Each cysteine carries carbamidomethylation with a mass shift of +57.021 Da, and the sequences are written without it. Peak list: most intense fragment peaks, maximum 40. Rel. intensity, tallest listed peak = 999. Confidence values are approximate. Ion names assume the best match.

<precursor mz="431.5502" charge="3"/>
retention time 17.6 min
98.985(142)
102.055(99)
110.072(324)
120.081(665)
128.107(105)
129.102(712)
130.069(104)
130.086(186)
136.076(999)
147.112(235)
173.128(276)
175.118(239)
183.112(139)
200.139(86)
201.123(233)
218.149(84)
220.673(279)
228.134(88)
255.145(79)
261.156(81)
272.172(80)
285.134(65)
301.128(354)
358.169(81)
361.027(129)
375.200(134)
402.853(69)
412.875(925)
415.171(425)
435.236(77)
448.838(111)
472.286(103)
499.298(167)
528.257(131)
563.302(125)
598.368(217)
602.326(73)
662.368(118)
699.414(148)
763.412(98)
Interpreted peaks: 110.072 is imm(H) | 129.102 is y1-H2O | 130.086 is y1-NH3 | 136.076 is imm(Y) | 147.112 is y1 | 261.156 is y2 | 301.128 is b2 | 358.169 is y3-NH3 | 375.200 is y3 | 415.171 is b3 | 528.257 is b4 | 602.326 is y5
Candidates:
1. YHNIYNINNK (prob. 99%)
Modified residues: none
Measured neutral mass: 1291.629 Da

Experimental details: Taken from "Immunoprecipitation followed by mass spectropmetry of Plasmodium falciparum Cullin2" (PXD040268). Origin (species): Plasmodium falciparum 3D7. Sample details: material: asexual blood-stage parasites (saponin-isolated); genotype: PfCullin-2-cDDHA knock-in (HA-tagged); treatment: bait PfCullin-2-HA; extract: anti-HA immunoprecipitate. Digest: trypsin. The instrument was Q Exactive HF, and the fragmentation method was HCD.